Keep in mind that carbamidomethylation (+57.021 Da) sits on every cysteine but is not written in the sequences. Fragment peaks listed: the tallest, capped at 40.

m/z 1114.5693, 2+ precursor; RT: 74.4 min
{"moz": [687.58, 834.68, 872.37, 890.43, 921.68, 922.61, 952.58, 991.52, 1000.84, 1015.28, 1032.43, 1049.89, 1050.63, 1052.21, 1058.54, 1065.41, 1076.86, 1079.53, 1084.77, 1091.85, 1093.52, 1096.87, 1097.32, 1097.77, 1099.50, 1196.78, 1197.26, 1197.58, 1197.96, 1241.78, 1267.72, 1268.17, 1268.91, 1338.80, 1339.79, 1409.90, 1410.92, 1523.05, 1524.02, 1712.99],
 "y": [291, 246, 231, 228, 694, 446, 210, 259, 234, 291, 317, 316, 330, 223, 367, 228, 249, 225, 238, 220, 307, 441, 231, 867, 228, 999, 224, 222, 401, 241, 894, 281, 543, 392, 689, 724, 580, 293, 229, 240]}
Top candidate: EFGDQELAAAFQSFGIVLSAK, probability 90%
PTMs: none
Theoretical neutral mass: 2227.1161 Da
Mass error: +3.6 ppm
Backbone bonds with an ion: 9 of 20
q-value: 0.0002
Measured neutral mass: 2227.124 Da
Identified fragments: y11 = 1196.78 | y12 = 1267.72 | y14 = 1409.90 | y9 = 921.68 | y14 M+1 = 1410.92 | y9 M+1 = 922.61 | y13 = 1338.80 | b10 = 1032.43 | y10 = 1049.89 | y15 = 1523.05 | y7 = 687.58 | y8 = 834.68 | b8-H2O = 872.37 | y15 M+1 = 1524.02 | b8 = 890.43

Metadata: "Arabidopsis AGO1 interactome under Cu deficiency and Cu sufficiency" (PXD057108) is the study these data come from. Derived from Arabidopsis thaliana. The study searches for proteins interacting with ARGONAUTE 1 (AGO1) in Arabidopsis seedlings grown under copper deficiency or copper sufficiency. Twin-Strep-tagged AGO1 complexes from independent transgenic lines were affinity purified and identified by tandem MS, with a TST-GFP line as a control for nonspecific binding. Recorded for this sample: strain: Col-0; material: seedlings; time: 12 days growth; extract: Strep-Tactin affinity purification of TST-AGO1 complexes. The protease here was trypsin. The peptide ions were fragmented by CID; the mass spectrometer was Orbitrap Fusion. MS2 resolution: low (0.5 m/z tolerance).